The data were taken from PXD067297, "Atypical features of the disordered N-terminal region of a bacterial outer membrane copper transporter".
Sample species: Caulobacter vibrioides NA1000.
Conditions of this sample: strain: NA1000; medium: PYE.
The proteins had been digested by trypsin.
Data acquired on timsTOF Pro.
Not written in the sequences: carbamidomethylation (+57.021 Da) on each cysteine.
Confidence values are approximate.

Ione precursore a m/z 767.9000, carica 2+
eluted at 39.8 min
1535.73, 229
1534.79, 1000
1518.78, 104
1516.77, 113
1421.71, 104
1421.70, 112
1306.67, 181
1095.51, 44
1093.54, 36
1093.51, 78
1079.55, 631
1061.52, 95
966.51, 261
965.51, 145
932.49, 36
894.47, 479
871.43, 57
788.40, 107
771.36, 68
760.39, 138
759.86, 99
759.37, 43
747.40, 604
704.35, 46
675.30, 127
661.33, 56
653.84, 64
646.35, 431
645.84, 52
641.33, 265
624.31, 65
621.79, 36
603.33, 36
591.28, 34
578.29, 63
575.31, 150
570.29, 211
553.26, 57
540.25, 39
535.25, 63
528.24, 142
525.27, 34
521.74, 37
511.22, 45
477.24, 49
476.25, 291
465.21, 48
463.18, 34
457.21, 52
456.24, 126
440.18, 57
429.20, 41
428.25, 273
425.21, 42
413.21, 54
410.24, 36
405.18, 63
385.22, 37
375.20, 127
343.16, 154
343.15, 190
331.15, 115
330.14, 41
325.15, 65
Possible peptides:
#1 LDGGINAFTAVTEAR (confidence 65%)
#2 LDGGINAFTAVTAER (confidence 25%)
Measured neutral mass: 1533.785 Da
Peak identities (top candidate):
mz,ion
1534.79,precursor
1079.55,y10
747.40,y7
894.47,y8
646.35,y6
476.25,y4
428.25,a5
641.33,b7
570.29,b6
1306.67,y13
343.16,b4
575.31,y5
965.51,y9
375.20,y3
456.24,b5
788.40,b8
1421.71,y14
771.36,b8-NH3
325.15,b4-H2O
653.84,y13++
553.26,b6-NH3
871.43,b9-H2O